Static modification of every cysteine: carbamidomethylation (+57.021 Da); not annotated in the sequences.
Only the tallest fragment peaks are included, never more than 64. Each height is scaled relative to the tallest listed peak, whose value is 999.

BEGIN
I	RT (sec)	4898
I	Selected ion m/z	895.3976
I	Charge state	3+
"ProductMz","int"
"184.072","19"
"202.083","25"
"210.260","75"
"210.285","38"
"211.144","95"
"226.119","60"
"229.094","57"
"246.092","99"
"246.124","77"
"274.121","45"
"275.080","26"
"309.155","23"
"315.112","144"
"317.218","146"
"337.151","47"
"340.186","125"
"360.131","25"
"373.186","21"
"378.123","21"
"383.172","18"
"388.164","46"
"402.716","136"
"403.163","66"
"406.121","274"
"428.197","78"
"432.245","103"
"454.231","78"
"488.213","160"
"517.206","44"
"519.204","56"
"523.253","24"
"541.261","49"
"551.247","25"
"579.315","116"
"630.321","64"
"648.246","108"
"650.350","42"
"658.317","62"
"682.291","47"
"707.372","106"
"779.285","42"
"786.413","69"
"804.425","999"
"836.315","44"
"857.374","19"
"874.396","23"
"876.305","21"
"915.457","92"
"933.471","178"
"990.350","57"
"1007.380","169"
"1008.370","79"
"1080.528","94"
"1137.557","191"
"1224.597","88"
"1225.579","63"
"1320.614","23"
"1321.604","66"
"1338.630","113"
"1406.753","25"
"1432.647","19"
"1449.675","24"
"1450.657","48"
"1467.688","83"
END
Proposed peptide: MNCIEMGGNPLENSGFEPGAFDGLK
How sure: 99%
Modifications: only the fixed ones | Monoisotopic mass: 2683.1717 Da | Explained intensity: 83% | Cleavages seen: 19 of 24 | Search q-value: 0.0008 | Source protein: Biglycan (BGN, P21810) | Residues: 185-209 | Protein's organism: Homo sapiens | Termini: one end was not made by the enzyme | Stretches of unproven order: M1-N2, G8-N9, P10-L11, G23-K25
Matched peaks:
184.072 → int(NS-18)
202.083 → int(NS)
211.144 → int(PL)
226.119 → int(PGA)
229.094 → int(GGN)
246.092 → b2
274.121 → int(CI)
275.080 → int(NC)
317.218 → y3
340.186 → int(PLE)
360.131 → int(MGGN)
373.186 → int(PGAF)
378.123 → a3
388.164 → int(NCI)
402.716 → y8^2
403.163 → int(CIE)
406.121 → b3
432.245 → y4
454.231 → int(NPLE)
488.213 → int(PGAFD)
517.206 → int(NCIE)
519.204 → b4
541.261 → int(PLENS)
579.315 → y5
648.246 → b5
650.350 → y6
707.372 → y7
779.285 → b6
786.413 → y8-18
804.425 → y8
836.315 → b7
876.305 → b8-17
915.457 → y9-18
933.471 → y9
990.350 → b9-17
1007.380 → b9
1080.528 → y10
1137.557 → y11
1224.597 → y12
1320.614 → y13-18
1321.604 → y13-17
1338.630 → y13
1449.675 → y14-18
1450.657 → y14-17
1467.688 → y14

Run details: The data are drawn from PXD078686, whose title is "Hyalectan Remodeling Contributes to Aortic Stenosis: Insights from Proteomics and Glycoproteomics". Source organism: Homo sapiens. Sample details: material: aortic valve leaflet; extract: 4 M guanidine hydrochloride extract (core matrisome), deglycosylated. Proteins were cut into peptides with trypsin. Instrument and fragmentation method: Q Exactive HF, HCD.